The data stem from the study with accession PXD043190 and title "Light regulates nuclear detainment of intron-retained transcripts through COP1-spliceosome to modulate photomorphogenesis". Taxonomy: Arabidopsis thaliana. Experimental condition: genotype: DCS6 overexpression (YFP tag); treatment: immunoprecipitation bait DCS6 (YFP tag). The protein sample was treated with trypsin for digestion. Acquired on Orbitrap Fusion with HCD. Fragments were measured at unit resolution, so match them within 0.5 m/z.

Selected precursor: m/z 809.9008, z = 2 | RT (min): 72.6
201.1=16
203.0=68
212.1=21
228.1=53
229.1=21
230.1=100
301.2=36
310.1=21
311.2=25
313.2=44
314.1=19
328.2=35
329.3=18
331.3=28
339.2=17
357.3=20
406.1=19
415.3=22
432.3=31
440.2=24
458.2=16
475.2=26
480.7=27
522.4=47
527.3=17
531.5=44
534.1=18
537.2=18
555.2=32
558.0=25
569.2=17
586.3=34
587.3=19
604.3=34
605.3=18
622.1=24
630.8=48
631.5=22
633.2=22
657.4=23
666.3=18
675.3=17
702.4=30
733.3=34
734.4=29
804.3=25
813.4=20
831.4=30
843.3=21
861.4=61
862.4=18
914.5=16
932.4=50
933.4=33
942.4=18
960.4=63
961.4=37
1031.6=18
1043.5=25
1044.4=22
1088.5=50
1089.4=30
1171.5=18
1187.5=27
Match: GVAPTEFEEQVTQAL, probability 0.98
Modifications: none
Chemical formula: C71H111N17O26
Bond coverage: 9 of 14
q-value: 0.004
Source protein: Small ribosomal subunit protein eS7y (RPS7B, Q9M885)
Protein positions: 13-27
Organism: Arabidopsis thaliana
Peptide ends: one end was not made by the enzyme
Ion assignments:
| m/z | ion |
|---|---|
| 203.0 | y2 |
| 960.4 | b9 |
| 228.1 | b3 |
| 1088.5 | b10 |
| 313.2 | y3-H2O |
| 961.4 | b9 iso1 |
| 555.2 | b6 |
| 432.3 | y4 |
| 702.4 | b7 |
| 831.4 | b8 |
| 1089.4 | b10 iso1 |
| 331.3 | y3 |
| 1187.5 | b11 |
| 415.3 | y4-NH3 |
| 813.4 | b8-H2O |
| 537.2 | b6-H2O |
| 942.4 | b9-H2O |
| 527.3 | a6 |